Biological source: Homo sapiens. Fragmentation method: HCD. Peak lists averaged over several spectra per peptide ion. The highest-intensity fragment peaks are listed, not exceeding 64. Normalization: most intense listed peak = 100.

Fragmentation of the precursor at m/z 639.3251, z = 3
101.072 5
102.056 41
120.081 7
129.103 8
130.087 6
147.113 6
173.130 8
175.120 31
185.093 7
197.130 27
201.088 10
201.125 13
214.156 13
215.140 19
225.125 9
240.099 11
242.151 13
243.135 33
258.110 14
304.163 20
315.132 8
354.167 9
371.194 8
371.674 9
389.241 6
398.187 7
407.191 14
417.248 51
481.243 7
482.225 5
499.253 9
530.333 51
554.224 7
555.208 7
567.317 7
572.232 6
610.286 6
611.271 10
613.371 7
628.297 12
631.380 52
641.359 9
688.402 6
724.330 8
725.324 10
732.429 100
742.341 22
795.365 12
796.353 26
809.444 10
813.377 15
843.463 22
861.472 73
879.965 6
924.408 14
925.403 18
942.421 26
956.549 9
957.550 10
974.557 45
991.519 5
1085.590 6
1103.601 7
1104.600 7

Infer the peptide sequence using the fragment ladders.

For precursor m/z 639.3251 and charge 3+: neutral mass 1914.953 Da.

y ladder, read from the C-terminal end, beginning with water plus a proton (19.018):
y1 175.120: +156.102 = R
y2 304.163: +129.043 = E
y3 417.248: +113.085 = L/I
y4 530.333: +113.085 = L/I
y5 631.380: +101.047 = T
y6 732.429: +101.049 = T
y7 861.472: +129.043 = E
y8 974.557: +113.085 = L/I
y9 1103.601: +129.044 = E
Beyond the last y ion, up to the whole peptide (MH+): 812.36 = a gap (residues unknown)

Here is the b series, read from the N-terminus and starting from a proton (1.007):
b2 242.151: +241.144 = a gap (could be L/I + Q, in either order)
b3 371.194: +129.043 = E
b4 499.253: +128.059 = Q
b5 628.297: +129.044 = E
b6 742.341: +114.044 = N
b7 813.377: +71.036 = A
b8 942.421: +129.044 = E

Together the steps give [241.144 Da]EQENAELETTLLER, with each open stretch written as its mass. Read L as L or I.

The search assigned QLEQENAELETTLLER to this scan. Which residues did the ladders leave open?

QL accounts for the 241.144 gap (calc. 241.143).
Peptide mass: 1914.953 Da (calculated).

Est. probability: 99%
Peaks accounted for: 101.07 = a1, 102.06 = immonium E, 175.12 = y1, 197.13 = int TL-H2O, 201.09 = int AE, 214.16 = a2, 215.14 = int TL, 225.13 = b2-NH3, 240.10 = int EQ-H2O, 242.15 = b2, 243.14 = int LE, 258.11 = int EQ, 304.16 = y2, 315.13 = int ENA, 354.17 = b3-NH3, 371.19 = b3, 417.25 = y3, 481.24 = b4-H2O, 482.23 = b4-NH3, 499.25 = b4, 530.33 = y4, 610.29 = b5-H2O, 611.27 = b5-NH3, 613.37 = y5-H2O, 628.30 = b5, 631.38 = y5, 724.33 = b6-H2O, 732.43 = y6, 742.34 = b6, 795.37 = b7-H2O, 796.35 = b7-NH3, 813.38 = b7, 843.46 = y7-H2O, 861.47 = y7, 924.41 = b8-H2O, 942.42 = b8, 956.55 = y8-H2O, 957.55 = y8-H2O isotope, 974.56 = y8, 1085.59 = y9-H2O, 1103.60 = y9, 1104.60 = y9 isotope